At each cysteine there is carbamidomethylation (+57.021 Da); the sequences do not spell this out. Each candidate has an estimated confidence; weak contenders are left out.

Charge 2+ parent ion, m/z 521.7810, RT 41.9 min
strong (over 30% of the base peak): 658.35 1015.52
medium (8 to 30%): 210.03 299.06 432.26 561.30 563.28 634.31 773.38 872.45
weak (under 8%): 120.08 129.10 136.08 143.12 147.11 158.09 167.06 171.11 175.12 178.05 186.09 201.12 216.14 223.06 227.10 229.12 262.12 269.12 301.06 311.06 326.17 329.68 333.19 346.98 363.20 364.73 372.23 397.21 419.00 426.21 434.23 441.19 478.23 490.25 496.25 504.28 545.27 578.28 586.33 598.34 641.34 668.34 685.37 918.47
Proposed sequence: GIVDPEVASR
Certainty: 0.99
Modifications: none | Elemental formula: C44H75N13O16 | Monoisotopic mass: 1041.5455 Da | Error: +1.9 ppm | Intensity explained: 54% | Backbone bonds with an ion: 7 of 9 | Protein match: FAD/NAD(P)-binding domain-containing protein (CHLRE_12g556228v5, A8JHH4) | Protein positions: 47-56 | Residues whose order the peaks leave open: G1-I2, A8-S9
Ions assigned: 143.12: a2, 158.09: y1-NH3, 171.11: b2, 175.12: y1, 201.12: internal EV-CO, 227.10: internal PE, 229.12: internal EV, 326.17: internal PEV, 329.68: y6²⁺, 333.19: y3, 397.21: internal PEVA, 432.26: y4, 561.30: y5, 658.35: y6, 773.38: y7, 872.45: y8

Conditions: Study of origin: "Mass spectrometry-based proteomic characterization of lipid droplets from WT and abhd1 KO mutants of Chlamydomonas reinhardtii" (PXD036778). This sample is of Chlamydomonas reinhardtii origin. Recorded for this sample: material: isolated lipid droplets; treatment: nitrogen starvation; genotype: abhd1-2 knockout. Enzymatic digestion was performed using trypsin. The data come from Q Exactive HF.